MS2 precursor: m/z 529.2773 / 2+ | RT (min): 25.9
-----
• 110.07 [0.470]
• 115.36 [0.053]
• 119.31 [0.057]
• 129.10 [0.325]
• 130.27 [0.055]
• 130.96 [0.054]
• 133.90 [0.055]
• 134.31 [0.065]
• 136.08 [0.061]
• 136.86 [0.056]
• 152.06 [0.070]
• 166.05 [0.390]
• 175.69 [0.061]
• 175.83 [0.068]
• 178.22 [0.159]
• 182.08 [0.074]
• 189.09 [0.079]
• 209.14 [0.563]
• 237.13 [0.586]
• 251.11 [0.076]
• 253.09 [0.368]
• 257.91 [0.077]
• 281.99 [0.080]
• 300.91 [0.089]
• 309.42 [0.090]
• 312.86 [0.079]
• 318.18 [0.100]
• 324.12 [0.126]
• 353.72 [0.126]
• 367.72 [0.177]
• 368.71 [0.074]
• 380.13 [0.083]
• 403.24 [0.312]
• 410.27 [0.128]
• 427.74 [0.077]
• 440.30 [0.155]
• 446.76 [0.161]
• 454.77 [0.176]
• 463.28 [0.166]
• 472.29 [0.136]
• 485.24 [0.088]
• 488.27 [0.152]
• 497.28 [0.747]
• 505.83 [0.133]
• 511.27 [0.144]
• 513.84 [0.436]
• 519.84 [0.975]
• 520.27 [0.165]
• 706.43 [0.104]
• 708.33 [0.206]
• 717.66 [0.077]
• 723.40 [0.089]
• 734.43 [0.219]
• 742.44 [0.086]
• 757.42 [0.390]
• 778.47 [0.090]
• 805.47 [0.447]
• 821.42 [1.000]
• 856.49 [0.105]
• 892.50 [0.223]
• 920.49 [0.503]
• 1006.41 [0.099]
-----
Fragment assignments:
110.07	imm H
166.05	y1
189.09	y2-64
209.14	a2
237.13	b2
253.09	y2
318.18	b5^2
324.12	y3
367.72	b6^2
403.24	b7^2
446.76	b8^2
497.28	p-64^2
520.27	p-18^2
706.43	a6
708.33	y6
734.43	b6
757.42	y7-64
805.47	b7
821.42	y7
856.49	y8-64
892.50	b8
920.49	y8
Suggested sequence: HVIREVASM[+15.9949]
Probability correct: 99%
Molecular formula: C44H76N14O14S
Theoretical neutral mass: 1056.5386 Da
Precursor mass error: +1.4 ppm
Share of listed intensity explained: 59%
Bonds covered: 7 of 8
Protein's organism: Homo sapiens
Neutral mass: 1056.540 Da

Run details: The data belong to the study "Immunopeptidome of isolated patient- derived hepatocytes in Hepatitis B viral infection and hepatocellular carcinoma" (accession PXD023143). Sample from Homo sapiens. Sample conditions: extract: HLA-I bound peptides (immunoprecipitation). The peptides went into the measurement without being digested by a protease. Acquisition details: instrument Orbitrap Fusion Lumos, fragmentation HCD.